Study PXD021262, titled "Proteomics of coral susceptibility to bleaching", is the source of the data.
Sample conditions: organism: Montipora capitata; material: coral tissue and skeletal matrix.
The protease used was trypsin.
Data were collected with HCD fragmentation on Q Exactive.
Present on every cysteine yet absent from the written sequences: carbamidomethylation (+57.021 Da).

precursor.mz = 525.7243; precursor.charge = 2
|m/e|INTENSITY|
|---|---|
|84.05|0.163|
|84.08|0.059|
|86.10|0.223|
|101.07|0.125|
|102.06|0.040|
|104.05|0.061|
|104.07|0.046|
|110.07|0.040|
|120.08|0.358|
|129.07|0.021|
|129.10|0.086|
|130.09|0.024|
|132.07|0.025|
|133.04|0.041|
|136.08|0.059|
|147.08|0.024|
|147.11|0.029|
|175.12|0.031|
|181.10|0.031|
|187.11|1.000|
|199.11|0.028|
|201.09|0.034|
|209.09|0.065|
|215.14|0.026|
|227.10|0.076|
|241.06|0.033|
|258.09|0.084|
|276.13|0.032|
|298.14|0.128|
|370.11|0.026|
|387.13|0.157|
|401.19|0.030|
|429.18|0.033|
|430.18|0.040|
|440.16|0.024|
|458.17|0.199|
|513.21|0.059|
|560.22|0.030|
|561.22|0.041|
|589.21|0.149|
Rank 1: CPEAMFQPA (98%)
Mods: only the fixed ones
Formula: C45H67N11O14S2
Calculated mass: 1049.4310 Da
Share of listed intensity explained: 76%
Bonds covered: 5 of 8
Peptide ends: one end was not made by the enzyme
Stretches of unproven order: C1-P2, F6-Q7, P8-A9
Matched peaks: [(187.11, "y2"), (120.08, "F immonium"), (458.17, "b4"), (84.05, "E-H2O immonium"), (387.13, "b3"), (589.21, "b5"), (298.14, "y3-NH3"), (101.07, "Q immonium"), (258.09, "b2"), (227.10, "internal PE"), (209.09, "internal PE-H2O"), (104.05, "M immonium"), (561.22, "a5"), (133.04, "a1"), (430.18, "a4"), (102.06, "E immonium"), (201.09, "internal EA"), (429.18, "internal PEAM"), (276.13, "internal FQ"), (199.11, "internal PE-CO"), (440.16, "b4-H2O")]